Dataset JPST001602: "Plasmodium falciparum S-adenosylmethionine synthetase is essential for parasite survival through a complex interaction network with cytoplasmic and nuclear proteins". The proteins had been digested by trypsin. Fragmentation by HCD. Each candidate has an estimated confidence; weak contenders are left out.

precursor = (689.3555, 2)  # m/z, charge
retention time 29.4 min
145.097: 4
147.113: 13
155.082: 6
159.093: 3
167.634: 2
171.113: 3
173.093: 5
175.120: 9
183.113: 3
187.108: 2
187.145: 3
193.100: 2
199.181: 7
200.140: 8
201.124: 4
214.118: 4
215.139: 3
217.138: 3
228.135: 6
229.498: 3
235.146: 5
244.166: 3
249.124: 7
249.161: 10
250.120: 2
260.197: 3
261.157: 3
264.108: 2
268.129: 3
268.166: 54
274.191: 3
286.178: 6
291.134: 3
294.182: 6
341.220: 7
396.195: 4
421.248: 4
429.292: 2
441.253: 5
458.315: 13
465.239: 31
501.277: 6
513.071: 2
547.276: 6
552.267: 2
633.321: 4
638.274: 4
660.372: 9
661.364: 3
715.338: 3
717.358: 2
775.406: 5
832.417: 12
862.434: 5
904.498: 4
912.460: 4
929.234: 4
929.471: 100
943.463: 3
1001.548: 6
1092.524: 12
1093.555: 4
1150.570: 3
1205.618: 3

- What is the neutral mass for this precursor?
  The m/z less the proton mass (1.00728), all multiplied by 2, is 1376.696 Da.

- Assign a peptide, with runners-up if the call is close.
  ATLYPGDSDGLLR
Estimated confidence: 99%
Lower-ranked matches: -

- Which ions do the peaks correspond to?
  929.471 [y9]; 268.166 [b3-H2O]; 465.239 [y9 2+]; 458.315 [y4]; 1092.524 [y10]; 832.417 [y8]; 175.120 [y1]; 660.372 [y6]; 286.178 [b3]; 155.082 [b2-H2O]; 173.093 [b2]; 775.406 [y7]; 145.097 [a2]; 1205.618 [y11]; 215.139 [int TL]; 187.145 [int TL-CO]; 171.113 [int GL]

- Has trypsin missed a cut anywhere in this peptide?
  Count: 0.

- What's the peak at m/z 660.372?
  For m/z 660.372, the assignment is y6: the last 6 residues (SDGLLR), charge 1+.

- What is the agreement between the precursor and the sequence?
  Theory gives m/z 689.3541; the error is then +2.1 ppm.